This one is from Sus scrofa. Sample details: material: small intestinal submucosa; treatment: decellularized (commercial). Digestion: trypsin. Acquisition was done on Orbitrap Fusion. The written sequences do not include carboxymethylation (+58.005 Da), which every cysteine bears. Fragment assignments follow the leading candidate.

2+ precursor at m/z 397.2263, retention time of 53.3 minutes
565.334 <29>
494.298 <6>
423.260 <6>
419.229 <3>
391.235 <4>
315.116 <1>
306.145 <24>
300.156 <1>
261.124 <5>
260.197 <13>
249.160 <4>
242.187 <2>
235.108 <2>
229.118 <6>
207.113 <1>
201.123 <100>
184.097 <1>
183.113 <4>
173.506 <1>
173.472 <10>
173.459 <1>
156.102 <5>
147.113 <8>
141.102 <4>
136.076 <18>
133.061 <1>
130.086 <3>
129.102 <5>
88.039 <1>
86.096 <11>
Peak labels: 86.10 imm L/I, 88.04 a1, 129.10 y1-H2O, 130.09 y1-NH3, 136.08 imm Y, 147.11 y1, 201.12 a2, 207.11 internal-AY-CO, 229.12 b2, 235.11 internal-AY, 242.19 y2-H2O, 260.20 y2, 300.16 b3, 306.15 internal-AAY, 419.23 internal-IAAY, 423.26 y3, 494.30 y4, 565.33 y5
Peptide call: DIAAYIK - firm, 99%
PTMs: none
Theoretical neutral mass: 792.4382 Da
Precursor error: -0.1 ppm
Explained intensity: 85%
Backbone bonds with an ion: 5 of 6
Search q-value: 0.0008
Residues the ladder does not order: D1-I2